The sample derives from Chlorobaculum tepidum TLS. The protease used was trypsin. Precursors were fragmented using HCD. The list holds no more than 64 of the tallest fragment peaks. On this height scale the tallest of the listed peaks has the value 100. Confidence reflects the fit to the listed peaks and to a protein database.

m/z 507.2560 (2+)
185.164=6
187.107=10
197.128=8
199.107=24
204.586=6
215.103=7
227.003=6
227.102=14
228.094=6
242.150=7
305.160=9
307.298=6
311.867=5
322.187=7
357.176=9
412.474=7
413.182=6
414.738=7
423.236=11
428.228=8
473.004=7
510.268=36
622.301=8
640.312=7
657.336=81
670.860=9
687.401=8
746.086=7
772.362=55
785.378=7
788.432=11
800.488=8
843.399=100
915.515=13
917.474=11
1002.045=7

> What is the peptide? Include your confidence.
GLADFSTFR
Match probability: 0.99

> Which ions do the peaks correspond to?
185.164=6 none
187.107=10 none
197.128=8 none
199.107=24 none
204.586=6 none
215.103=7 none
227.003=6 none
227.102=14 none
228.094=6 none
242.150=7 b3+
305.160=9 y2-NH3+
307.298=6 none
311.867=5 none
322.187=7 y2+
357.176=9 b4+
412.474=7 none
413.182=6 none
414.738=7 none
423.236=11 y3+
428.228=8 none
473.004=7 none
510.268=36 y4+
622.301=8 none
640.312=7 y5-NH3+
657.336=81 y5+
670.860=9 none
687.401=8 none
746.086=7 none
772.362=55 y6+
785.378=7 none
788.432=11 none
800.488=8 none
843.399=100 y7+
915.515=13 none
917.474=11 none
1002.045=7 none

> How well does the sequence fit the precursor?
m/z (calc) = 507.2562; error = -0.3 ppm.

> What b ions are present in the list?
b3 and b4.

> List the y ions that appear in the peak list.
y2, y3, y4, y5, y6 and y7.

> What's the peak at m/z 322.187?
The m/z 322.187 peak is y2+, meaning the last 2 residues (FR), charge 1+.